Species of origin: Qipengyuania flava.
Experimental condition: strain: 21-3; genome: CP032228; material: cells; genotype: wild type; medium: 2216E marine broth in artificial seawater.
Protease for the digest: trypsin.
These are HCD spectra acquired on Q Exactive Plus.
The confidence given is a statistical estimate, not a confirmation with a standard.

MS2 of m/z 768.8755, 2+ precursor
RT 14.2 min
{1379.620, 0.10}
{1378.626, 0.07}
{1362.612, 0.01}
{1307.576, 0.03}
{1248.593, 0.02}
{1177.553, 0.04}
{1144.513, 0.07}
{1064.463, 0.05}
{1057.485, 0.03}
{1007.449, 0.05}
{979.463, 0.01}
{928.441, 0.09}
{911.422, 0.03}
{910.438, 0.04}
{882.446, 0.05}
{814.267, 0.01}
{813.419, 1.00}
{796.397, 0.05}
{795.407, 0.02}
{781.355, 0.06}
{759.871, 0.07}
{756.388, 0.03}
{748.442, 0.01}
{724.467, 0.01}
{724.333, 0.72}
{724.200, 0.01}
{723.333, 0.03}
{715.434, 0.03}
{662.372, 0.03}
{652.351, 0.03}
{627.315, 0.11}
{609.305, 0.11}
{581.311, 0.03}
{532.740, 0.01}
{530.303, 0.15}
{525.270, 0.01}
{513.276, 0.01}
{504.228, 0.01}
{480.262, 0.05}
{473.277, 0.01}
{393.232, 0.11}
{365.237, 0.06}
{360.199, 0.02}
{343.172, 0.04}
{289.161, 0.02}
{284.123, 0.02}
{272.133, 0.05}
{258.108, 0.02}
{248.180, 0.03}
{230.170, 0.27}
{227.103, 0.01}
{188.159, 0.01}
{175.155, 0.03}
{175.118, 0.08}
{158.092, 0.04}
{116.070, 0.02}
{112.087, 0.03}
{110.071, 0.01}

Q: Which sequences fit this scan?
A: (tmt)-YSEN(deam)GPEGLAGGR [99%]

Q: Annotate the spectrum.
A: Imm-R-NH3 (112.087); y1-NH3 (158.092); y1 (175.118); internal PE (227.103); intact tag (230.170); y3-NH3 (272.133); internal GPE (284.123); y3 (289.161); y4-NH3 (343.172); y4 (360.199); a1 (365.237); b1 (393.232); y5 (473.277); b2 (480.262); y6-NH3 (513.276); y6 (530.303); a3 (581.311); b3 (609.305); b4 (724.333); y8 (756.388); p-H2O 2+ (759.871); b5 (781.355); y9-H2O (795.407); y9-NH3 (796.397); y9 (813.419); y10-H2O (910.438); y10-NH3 (911.422); y10 (928.441); b7 (1007.449); y11 (1057.485); b8 (1064.463); y12 (1144.513); b9 (1177.553); b10 (1248.593)

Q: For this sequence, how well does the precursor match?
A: The error is -3.5 ppm relative to the theoretical m/z of 768.8782.

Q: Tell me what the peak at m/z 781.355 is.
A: That peak, m/z 781.355, is b5: the first 5 residues (YSENG), charge 1+.

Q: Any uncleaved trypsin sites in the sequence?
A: The peptide contains none.

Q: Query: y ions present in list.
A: y1, y3, y4, y5, y6, y8, y9, y10, y11 and y12.